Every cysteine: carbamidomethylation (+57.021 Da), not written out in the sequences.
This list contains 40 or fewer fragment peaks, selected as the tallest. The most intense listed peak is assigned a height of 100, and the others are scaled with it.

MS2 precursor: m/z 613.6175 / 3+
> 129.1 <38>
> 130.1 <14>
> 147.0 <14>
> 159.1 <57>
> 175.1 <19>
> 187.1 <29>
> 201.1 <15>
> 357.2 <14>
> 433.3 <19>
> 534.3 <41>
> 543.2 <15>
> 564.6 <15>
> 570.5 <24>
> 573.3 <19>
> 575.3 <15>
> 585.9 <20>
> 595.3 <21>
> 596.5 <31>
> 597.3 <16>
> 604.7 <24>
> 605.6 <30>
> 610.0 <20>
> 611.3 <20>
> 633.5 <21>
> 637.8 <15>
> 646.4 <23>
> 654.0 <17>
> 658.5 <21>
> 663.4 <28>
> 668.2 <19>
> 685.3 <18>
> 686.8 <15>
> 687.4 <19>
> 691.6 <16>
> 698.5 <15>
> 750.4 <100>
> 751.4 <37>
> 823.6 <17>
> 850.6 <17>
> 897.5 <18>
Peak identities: 175.1 = y1; 433.3 = y4; 534.3 = y5; 663.4 = y6; 750.4 = y7; 691.6 = y14(2+); 187.1 = b2; 159.1 = a2; 751.4 = y7 isotope
Candidates:
- SVSSPSASEASVSETGNSR - probable, 90%
PTMs: none
Elemental formula: C71H119N23O34
Theoretical neutral mass: 1837.8290 Da
Protein: Cleft lip and palate transmembrane protein 1 (Clptm1) protein (TGME49_299110, A0A125YNT7)
Measured neutral mass: 1837.831 Da
Order not fixed by the main ion series: S1-V2, S3-P5, S6-V12, G16-S18

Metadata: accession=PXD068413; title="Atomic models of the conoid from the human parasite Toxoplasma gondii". Taxon: Toxoplasma gondii. The peptides result from digestion with trypsin. What were the spectra measured on? Orbitrap Eclipse. Fragment masses are of low resolution, good to about 0.5 m/z.